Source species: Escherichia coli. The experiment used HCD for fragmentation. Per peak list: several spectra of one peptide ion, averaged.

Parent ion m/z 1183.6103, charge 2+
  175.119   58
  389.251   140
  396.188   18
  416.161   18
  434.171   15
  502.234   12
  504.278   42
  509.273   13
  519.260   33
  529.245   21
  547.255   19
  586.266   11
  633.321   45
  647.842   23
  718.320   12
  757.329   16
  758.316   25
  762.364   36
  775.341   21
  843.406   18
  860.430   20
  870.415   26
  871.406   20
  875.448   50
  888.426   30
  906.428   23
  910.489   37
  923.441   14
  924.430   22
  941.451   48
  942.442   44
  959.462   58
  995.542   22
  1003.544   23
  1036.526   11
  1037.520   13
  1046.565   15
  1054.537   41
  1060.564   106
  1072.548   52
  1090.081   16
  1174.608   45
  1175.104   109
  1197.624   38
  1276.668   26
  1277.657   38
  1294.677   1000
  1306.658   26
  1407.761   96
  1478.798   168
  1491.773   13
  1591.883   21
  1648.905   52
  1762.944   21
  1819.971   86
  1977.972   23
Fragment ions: 175.119: y1, 389.251: y3, 504.278: y4, 633.321: y5, 762.364: y6, 875.448: y7, 1003.544: y8, 1060.564: y9, 1197.624: y10, 1294.677: y11, 647.842: y11^2+, 1407.761: y12, 1478.798: y13, 1591.883: y14, 1648.905: y15, 1762.944: y16, 1819.971: y17, 910.489: y17^2+, 995.542: y19^2+, 434.171: b5, 547.255: b6, 718.320: b8, 775.341: b9, 888.426: b10, 959.462: b11, 1072.548: b12, 1306.658: b14, 1491.773: b16, 1977.972: b20, 1276.668: y11-H2O, 1277.657: y11-NH3, 416.161: b5-H2O, 529.245: b6-H2O, 586.266: b7-H2O, 757.329: b9-H2O, 758.316: b9-NH3, 870.415: b10-H2O, 871.406: b10-NH3, 941.451: b11-H2O, 942.442: b11-NH3, 1054.537: b12-H2O, 519.260: a6, 860.430: a10, 1174.608: parent-H2O^2+, 1175.104: parent-NH3^2+
Suggested sequence: MGSTGIGNGIAIPHGKLEEDTLR, 0.99
Modified residues: none; Monoisotopic mass: 2365.2060 Da; Backbone bonds with an ion: 18 of 22; Residues whose order the peaks leave open: M1-T4, T21-L22